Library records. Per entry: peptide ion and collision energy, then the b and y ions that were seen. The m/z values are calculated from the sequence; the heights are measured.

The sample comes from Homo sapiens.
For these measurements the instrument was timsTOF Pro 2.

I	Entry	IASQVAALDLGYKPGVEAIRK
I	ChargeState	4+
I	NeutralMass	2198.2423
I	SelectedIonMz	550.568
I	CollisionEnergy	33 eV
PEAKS
303.2139 : 445 [y2]
400.2191 : 460 [b4]
487.3351 : 832 [y4]
499.2875 : 1000 [b5]
570.3246 : 350 [b6]
609.3537 : 621 [y11^2]
616.3777 : 285 [y5]
641.3617 : 350 [b7]
665.8719 : 752 [b13^2]
665.8957 : 803 [y12^2]
714.3983 : 664 [b14^2]
715.4461 : 409 [y6]
723.4092 : 489 [y13^2]
772.4676 : 606 [y7]
815.4698 : 467 [y15^2]
850.9883 : 708 [y16^2]
869.4727 : 409 [b9]
869.5203 : 503 [y8]
900.5225 : 343 [y17^2]
997.6153 : 314 [y9]
1160.6786 : 350 [y10]
1217.7001 : 219 [y11]
END

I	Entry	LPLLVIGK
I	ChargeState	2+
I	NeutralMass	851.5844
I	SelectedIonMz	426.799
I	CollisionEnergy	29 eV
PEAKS
416.2867 : 1000 [y4]
437.3122 : 136 [b4]
529.3708 : 790 [y5]
536.3807 : 741 [b5]
642.4549 : 629 [y6]
739.5076 : 580 [y7]
END

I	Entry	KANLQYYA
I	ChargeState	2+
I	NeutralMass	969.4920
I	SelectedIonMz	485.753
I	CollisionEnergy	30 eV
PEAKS
253.1183 : 617 [y2]
314.1823 : 1000 [b3]
427.2664 : 438 [b4]
555.3250 : 445 [b5]
718.3882 : 602 [b6]
881.4516 : 414 [b7]
END

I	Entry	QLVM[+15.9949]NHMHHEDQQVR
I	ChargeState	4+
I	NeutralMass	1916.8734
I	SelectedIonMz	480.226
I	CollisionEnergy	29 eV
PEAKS
274.1874 : 471 [y2]
456.2201 : 789 [y7^2]
524.7496 : 602 [y8^2]
530.3045 : 504 [y4]
590.2698 : 602 [y9^2]
645.3315 : 415 [y5]
658.7993 : 837 [y10^2]
715.8207 : 789 [y11^2]
774.3741 : 821 [y6]
911.4330 : 1000 [y7]
1048.4918 : 285 [y8]
1179.5323 : 406 [y9]
END

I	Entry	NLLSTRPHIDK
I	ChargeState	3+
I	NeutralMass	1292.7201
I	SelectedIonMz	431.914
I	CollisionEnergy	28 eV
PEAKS
262.1397 : 825 [y2]
375.2238 : 684 [y3]
433.7458 : 1000 [y7^2]
477.2618 : 798 [y8^2]
533.8038 : 825 [y9^2]
590.3458 : 991 [y10^2]
609.3355 : 597 [y5]
765.4366 : 211 [y6]
866.4843 : 781 [y7]
953.5163 : 351 [y8]
END

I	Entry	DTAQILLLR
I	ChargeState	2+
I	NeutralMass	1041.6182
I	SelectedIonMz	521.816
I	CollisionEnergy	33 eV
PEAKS
288.2030 : 433 [y2]
401.2871 : 329 [y3]
416.1776 : 433 [b4]
514.3712 : 530 [y4]
529.2617 : 604 [b5]
627.4552 : 335 [y5]
642.3457 : 384 [b6]
755.5138 : 1000 [y6]
826.5509 : 561 [y7]
END